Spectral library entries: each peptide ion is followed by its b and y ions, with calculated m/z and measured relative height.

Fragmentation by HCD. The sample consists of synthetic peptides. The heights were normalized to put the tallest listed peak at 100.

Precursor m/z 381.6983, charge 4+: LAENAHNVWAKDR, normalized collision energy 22
175.119 2 y1+
185.128 4 b2+
209.624 1 y3++
245.143 1 y4++
290.146 1 y2+
314.171 1 b3+
318.659 1 b6++
338.182 2 y5++
342.514 1 y8+++
366.193 1 y9+++
375.680 1 b7++
387.716 1 y6++
404.207 6 y10+++
418.241 3 y3+
425.214 1 b8++
428.214 1 b4+
444.738 4 y7++
447.222 22 y11+++
450.558 1 b12+++
470.901 100 y12+++
489.278 7 y4+
499.251 1 b5+
513.267 8 y8++
518.254 1 b9++
548.786 6 y9++
553.773 1 b10++
605.807 19 y10++
670.329 3 y11++
675.357 3 y5+
774.426 1 y6+
888.469 1 y7+

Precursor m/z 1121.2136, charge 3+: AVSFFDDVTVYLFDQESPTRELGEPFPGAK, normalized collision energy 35
147.113 6 y1+
171.113 25 b2+
218.150 6 y2+
258.145 18 b3+
275.171 7 y3+
372.224 100 y4+
519.293 5 y5+
616.345 30 y6+
699.872 3 y13++
743.388 5 y14++
745.388 4 y7+
782.336 4 b7+
802.409 8 y8+
871.939 10 y16++
881.404 3 b8+
929.453 5 y17++
1002.987 8 y18++
1059.529 9 y19++
1141.060 19 y20++
1190.595 8 y21++
1241.118 13 y22++
1290.653 5 y23++
1348.166 4 y24++
1398.738 6 y13+
1405.680 5 y25++
1485.770 7 y14+
1614.812 4 y15+
1742.871 4 y16+
1857.898 3 y17+

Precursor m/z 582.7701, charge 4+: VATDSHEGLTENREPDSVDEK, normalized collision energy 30
147.113 9 y1+
171.113 28 b2+
272.160 1 b3+
276.155 31 y2+
370.664 1 b7++
387.187 1 b4+
391.182 4 y3+
395.185 1 y7++
473.551 1 y12+++
490.251 1 y4+
511.246 1 y13+++
573.267 1 y15+++
577.283 8 y5+
594.778 11 y10++
611.278 1 b6+
618.954 9 y16+++
647.964 20 y17+++
659.299 3 y11++
686.307 12 y18+++
692.310 1 y6+
709.823 8 y12++
719.989 100 y19+++
740.321 3 b7+
743.668 80 y20+++
766.365 3 y13++
789.362 3 y7+
794.876 15 y14++
797.342 1 b8+
859.397 11 y15++
876.395 1 b16++
918.405 1 y8+
919.911 1 b17++
927.927 2 y16++
971.443 3 y17++
1028.956 2 y18++

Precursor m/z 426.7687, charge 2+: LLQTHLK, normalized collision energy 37
147.113 33 y1+
227.175 26 b2+
260.197 55 y2+
313.685 1 y5++
355.234 4 b3+
397.256 100 y3+
456.282 1 b4+
498.303 79 y4+
593.341 24 b5+
626.362 64 y5+
706.425 1 b6+
739.446 60 y6+

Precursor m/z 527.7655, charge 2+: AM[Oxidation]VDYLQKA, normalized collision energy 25
218.150 27 y2+
219.080 49 b2+
318.148 15 b3+
346.208 10 y3+
418.729 1 y7++
433.175 8 b4+
459.293 9 y4+
483.242 4 b8++
492.247 17 y8++
596.238 9 b5+
622.356 14 y5+
709.323 11 b6+
737.383 42 y6+
836.451 100 y7+
965.476 1 b8+
983.487 2 y8+

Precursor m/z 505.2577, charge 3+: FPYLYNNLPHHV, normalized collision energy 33
118.086 13 y1+
245.128 28 b2+
245.132 28 y4++
255.145 100 y2+
392.204 21 y3+
408.192 13 b3+
489.257 77 y4+
521.276 15 b4+
684.339 9 b5+
716.384 8 y6+
798.382 20 b6+
830.427 8 y7+
912.425 14 b7+
993.490 8 y8+

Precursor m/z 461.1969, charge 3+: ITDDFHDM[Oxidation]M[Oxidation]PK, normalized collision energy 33
147.113 30 y1+
215.139 15 b2+
244.166 100 y2+
391.201 14 y3+
395.665 49 y6++
445.193 2 b4+
469.199 31 y7++
526.712 22 y8++
538.236 23 y4+
584.226 23 y9++
634.750 35 y10++
653.263 35 y5+
790.322 24 y6+
937.391 3 y7+
1052.418 2 y8+

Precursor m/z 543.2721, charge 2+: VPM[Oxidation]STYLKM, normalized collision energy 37
150.058 30 y1+
197.128 12 b2+
278.153 84 y2+
344.164 3 b3+
391.237 15 y3+
431.196 5 b4+
445.212 3 y7++
493.738 100 y8++
532.244 23 b5+
554.301 8 y4+
655.348 9 y5+
695.307 13 b6+
742.380 34 y6+
808.391 8 b7+
889.416 29 y7+
986.469 18 y8+

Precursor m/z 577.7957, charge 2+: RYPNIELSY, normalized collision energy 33
182.081 40 y1+
266.137 2 b4++
269.113 46 y2+
320.172 4 b2+
322.679 3 b5++
382.197 2 y3+
387.201 5 b6++
417.224 1 b3+
443.743 1 b7++
487.259 2 b8++
531.267 27 b4+
644.352 30 b5+
773.394 100 b6+
835.420 1 y7+
886.478 34 b7+
973.510 14 b8+

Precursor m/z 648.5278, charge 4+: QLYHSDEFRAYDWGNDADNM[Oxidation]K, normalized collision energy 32
147.113 41 y1+
242.150 22 b2+
294.148 29 y2+
297.631 6 y5++
405.213 14 b3+
408.191 47 y3+
412.166 5 y7++
523.218 100 y4+
533.717 4 y9++
542.272 12 b4+
594.255 83 y5+
624.294 7 b10++
628.276 6 b15+++
654.936 9 y16+++
705.826 11 b11++
709.282 60 y6+
763.339 61 b12++
823.325 25 y7+
880.346 14 y8+
884.889 29 b14++
941.911 5 b15++
981.900 5 y16++

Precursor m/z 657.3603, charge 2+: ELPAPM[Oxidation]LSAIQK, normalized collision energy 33
147.113 4 y1+
243.134 8 b2+
275.171 3 y2+
340.187 3 b3+
388.255 2 y3+
403.726 1 y7++
411.224 1 b4+
452.252 100 y8++
459.293 2 y4+
487.771 6 y9++
536.297 26 y10++
546.325 6 y5+
592.839 1 y11++
659.409 7 y6+
806.444 4 y7+
903.497 29 y8+
926.465 1 b9+
974.534 5 y9+
1071.587 11 y10+

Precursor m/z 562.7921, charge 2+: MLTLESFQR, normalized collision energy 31
175.119 5 y1+
245.132 24 b2+
303.178 2 y2+
346.180 14 b3+
390.206 1 y6++
440.730 2 y7++
450.246 5 y3+
537.278 28 y4+
666.321 50 y5+
779.405 32 y6+
880.452 100 y7+
993.536 14 y8+

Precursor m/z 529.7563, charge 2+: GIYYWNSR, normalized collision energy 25
171.113 23 b2+
175.119 1 y1+
262.151 4 y2+
281.640 1 y4++
334.176 29 b3+
363.172 4 y5++
376.194 17 y3+
444.704 46 y6++
497.239 3 b4+
501.246 1 y7++
562.273 94 y4+
683.319 2 b5+
725.337 87 y5+
888.400 100 y6+